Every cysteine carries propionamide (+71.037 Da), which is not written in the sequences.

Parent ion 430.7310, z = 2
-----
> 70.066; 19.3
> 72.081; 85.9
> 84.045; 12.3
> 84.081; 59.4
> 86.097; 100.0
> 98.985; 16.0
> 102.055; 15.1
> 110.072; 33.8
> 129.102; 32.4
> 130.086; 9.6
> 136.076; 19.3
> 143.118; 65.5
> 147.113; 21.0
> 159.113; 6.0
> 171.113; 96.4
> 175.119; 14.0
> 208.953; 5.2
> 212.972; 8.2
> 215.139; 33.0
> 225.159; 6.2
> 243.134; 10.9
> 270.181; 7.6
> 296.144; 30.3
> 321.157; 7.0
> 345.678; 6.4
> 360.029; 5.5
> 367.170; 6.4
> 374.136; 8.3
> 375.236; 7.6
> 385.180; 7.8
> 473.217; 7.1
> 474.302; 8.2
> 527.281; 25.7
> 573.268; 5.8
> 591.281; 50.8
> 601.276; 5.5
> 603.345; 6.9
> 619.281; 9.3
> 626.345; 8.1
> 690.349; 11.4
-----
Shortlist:
1. AVVPEM(+15.99)AK, highly likely, 90%
Matched intensity: 63%
Cleavages seen: 3 of 7
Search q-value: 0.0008
Precursor neutral mass: 859.447 Da
Order taken from the database: A1-V2, P4-A7
Peak annotations: P immonium = 70.066; V immonium = 72.081; E-H2O immonium = 84.045; K-NH3 immonium = 84.081; E immonium = 102.055; y1-H2O = 129.102; y1-NH3 = 130.086; a2 = 143.118; y1 = 147.113; b2 = 171.113; b3 = 270.181; y5^2 = 296.144; y6^2 = 345.678; internal-PEM(+15.99) = 374.136; y5-CH4SO = 527.281; y5-H2O = 573.268; y5 = 591.281; y6 = 690.349

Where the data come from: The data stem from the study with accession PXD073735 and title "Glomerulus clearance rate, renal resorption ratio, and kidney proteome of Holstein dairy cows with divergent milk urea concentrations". The sample was sourced from Bos taurus. Recorded for this sample: strain: German Holstein; material: kidney cortex and medulla; medium: total mixed ration, 15% crude protein. The enzyme used for digestion was trypsin. Acquisition instrument: Q Exactive HF.